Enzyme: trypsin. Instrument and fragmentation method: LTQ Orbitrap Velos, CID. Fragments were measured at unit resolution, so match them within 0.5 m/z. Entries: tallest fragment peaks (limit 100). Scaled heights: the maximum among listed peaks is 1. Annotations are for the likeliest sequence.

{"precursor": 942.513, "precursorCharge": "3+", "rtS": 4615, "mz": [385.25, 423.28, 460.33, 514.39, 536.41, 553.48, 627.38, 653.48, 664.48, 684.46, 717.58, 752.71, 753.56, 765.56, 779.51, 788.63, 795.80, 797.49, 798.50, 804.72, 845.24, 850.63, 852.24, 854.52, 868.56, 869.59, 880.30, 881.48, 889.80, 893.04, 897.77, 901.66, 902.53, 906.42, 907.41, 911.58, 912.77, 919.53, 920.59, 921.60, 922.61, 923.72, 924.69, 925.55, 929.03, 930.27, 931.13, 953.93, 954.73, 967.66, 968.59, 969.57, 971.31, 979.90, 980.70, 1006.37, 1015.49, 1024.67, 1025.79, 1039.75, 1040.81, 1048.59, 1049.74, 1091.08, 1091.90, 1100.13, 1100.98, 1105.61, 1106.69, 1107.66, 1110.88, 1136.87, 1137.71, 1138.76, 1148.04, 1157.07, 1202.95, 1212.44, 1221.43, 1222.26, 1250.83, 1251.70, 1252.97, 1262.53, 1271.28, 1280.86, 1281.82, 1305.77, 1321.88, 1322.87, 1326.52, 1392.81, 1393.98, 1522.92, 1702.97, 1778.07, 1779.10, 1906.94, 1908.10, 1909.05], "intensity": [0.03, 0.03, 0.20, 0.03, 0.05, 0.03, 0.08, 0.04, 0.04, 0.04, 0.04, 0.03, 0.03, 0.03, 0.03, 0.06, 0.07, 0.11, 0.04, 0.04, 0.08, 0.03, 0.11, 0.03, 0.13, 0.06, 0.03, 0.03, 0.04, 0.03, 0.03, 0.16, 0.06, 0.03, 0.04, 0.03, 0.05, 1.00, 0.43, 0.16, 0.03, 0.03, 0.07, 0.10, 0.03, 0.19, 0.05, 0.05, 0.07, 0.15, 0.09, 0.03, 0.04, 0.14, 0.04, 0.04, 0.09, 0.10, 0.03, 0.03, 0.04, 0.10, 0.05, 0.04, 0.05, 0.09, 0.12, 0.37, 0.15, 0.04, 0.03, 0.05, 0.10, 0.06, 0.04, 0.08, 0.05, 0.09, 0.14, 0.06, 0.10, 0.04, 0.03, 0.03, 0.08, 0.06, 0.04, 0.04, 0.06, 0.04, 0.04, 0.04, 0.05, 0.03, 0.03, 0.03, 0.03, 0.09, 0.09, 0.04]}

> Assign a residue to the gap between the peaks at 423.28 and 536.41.
The gap comes to 113.13. The residue that fits is leucine or isoleucine (L/I), residue mass 113.08.

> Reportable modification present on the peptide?
Yes, the peptide has oxidation on M27.

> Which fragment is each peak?
423.28 -> y3 +TM(+15.99)R; 536.41 -> y4 +L; 664.48 -> y5 +Q; 765.56 -> y6 +T; 919.53 -> y8 +PG; 460.33 -> y8(2+); 1048.59 -> y9 +E; 1105.61 -> y10 +G; 1305.77 -> y12 +SI; 788.63 -> y15(2+) +AAQ; 845.24 -> y16(2+) +I; 901.66 -> y17(2+) +I; 930.27 -> y18(2+) +G; 979.90 -> y19(2+) +V; 1015.49 -> y20(2+) +A; 1100.13 -> y22(2+) +GL; 1157.07 -> y23(2+) +I; 1221.43 -> y24(2+) +E; 385.25 -> b4; 514.39 -> b5 +E; 627.38 -> b6 +I; 684.46 -> b7 +G; 797.49 -> b8 +L; 868.56 -> b9 +A; 967.66 -> b10 +V; 1024.67 -> b11 +G; 1137.71 -> b12 +I; 1250.83 -> b13 +I; 1321.88 -> b14 +A; 1392.81 -> b15 +A; 1778.07 -> b19; 1212.44 -> y24-18(2+); 850.63 -> b9-18; 852.24 -> b18-18(2+); 798.50 -> b8 13C; 869.59 -> b9 13C; 920.59 -> y8 13C; 968.59 -> b10 13C; 1025.79 -> b11 13C; 1049.74 -> y9 13C; 1106.69 -> y10 13C; 1138.76 -> b12 13C; 1251.70 -> b13 13C; 1322.87 -> b14 13C; 1779.10 -> b19 13C

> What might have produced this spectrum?
DGLVEIGLAVGIIAAQSIGEPGTQLTM(+15.99)R
Probability: 90%

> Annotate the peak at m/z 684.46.
The annotation at m/z 684.46 is b7, which stands for the first 7 residues (DGLVEIG), charge 1+.

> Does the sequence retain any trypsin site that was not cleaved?
The peptide contains none.

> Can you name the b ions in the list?
b4, b5, b6, b7, b8, b9, b10, b11, b12, b13, b14, b15 and b19.